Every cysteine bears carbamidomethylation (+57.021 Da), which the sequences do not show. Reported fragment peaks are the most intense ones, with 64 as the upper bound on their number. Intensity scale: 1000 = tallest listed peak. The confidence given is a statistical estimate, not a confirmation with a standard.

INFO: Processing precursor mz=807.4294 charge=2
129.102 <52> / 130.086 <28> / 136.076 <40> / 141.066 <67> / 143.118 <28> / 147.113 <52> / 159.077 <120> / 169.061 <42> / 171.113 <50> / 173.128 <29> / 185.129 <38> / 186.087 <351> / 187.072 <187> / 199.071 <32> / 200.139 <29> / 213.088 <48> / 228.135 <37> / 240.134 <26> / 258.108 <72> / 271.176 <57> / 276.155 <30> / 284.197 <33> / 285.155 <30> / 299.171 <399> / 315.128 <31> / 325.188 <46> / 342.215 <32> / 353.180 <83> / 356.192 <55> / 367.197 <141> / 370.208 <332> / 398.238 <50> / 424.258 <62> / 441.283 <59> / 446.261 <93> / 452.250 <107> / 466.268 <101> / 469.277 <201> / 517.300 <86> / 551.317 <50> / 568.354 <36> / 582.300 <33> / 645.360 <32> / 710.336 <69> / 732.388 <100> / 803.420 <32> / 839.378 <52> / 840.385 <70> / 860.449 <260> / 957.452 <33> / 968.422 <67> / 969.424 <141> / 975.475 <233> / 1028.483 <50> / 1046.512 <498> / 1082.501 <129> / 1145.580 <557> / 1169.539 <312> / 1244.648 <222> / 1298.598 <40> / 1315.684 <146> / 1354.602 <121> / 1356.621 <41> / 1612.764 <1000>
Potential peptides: {"ANIAVVADGASQAGLEK": "99%"}
Formula: C68H116N20O25
Calculated mass: 1612.8420 Da
Mass error: +1.4 ppm
Cleavages seen: 14 of 16
Source protein: Cytochrome b-c1 complex subunit 2, mitochondrial (SMACR_07797, A0A8S8ZML6)
Location: 205-221
Taxon: Sordaria macrospora
Peaks accounted for: 1145.580 (y12), 1046.512 (y11), 299.171 (b3), 186.087 (b2), 370.208 (b4), 860.449 (y9), 975.475 (y10), 1244.648 (y13), 469.277 (b5), 187.072 (AD internal), 1315.684 (y14), 159.077 (AS internal), 452.250 (b5-NH3), 732.388 (y7), 446.261 (y4), 517.300 (y5), 353.180 (b4-NH3), 141.066 (AS-H2O internal), 441.283 (a5), 271.176 (a3), 147.113 (y1), 129.102 (y1-H2O), 398.238 (NIAV internal), 551.317 (b6-NH3), 171.113 (AV internal), 169.061 (b2-NH3), 185.129 (IA internal), 228.135 (NI internal), 284.197 (IAV internal), 645.360 (y6), 342.215 (a4), 803.420 (y8), 315.128 (ADGA internal), 276.155 (y2), 200.139 (NI-CO internal), 130.086 (y1-NH3), 143.118 (AV-CO internal)

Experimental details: The sample was sourced from Sordaria macrospora. Conditions of this sample: material: mycelium; medium: biomalt maize medium (BMM), liquid; time: 3 days growth; extract: anti-TagRFP-T pulldown, in-gel tryptic digest. Enzyme used for proteolysis: trypsin. The instrument in this experiment was Q Exactive HF. Processing: isotope clusters collapsed and converted to charge 1; other peaks left as measured.